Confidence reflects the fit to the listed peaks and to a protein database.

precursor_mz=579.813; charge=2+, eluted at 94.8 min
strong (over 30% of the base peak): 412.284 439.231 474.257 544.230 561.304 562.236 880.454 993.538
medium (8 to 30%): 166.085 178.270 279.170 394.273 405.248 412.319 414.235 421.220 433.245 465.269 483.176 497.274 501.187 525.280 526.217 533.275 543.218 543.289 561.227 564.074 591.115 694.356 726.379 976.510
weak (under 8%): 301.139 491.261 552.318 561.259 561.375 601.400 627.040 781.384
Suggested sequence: VYGIFNSVLF
Estimated confidence: 99%
Next best: none
Chemical formula: C58H83N11O14; Calculated monoisotopic mass: 1157.6121 Da; Cleavages seen: 5 of 9; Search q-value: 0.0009; Measured neutral mass: 1157.611 Da; Residues the ladder does not order: V1-I4, F5-N6
Peak assignments:
m/z 166.085: y1
m/z 279.170: y2
m/z 405.248: a4
m/z 414.235: NSVL internal
m/z 433.245: b4
m/z 465.269: y4
m/z 561.304: y5-H2O
m/z 694.356: b6
m/z 726.379: y6
m/z 781.384: b7
m/z 880.454: b8
m/z 976.510: b9-NH3
m/z 993.538: b9

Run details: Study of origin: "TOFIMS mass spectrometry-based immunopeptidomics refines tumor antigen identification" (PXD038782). Sample organism: Homo sapiens. Experimental condition: extract: HLA ligand immunoaffinity purification; method: Orbitrap Fusion Lumos DDA. Sample preparation did not include digestion with a protease. Fragmented by CID.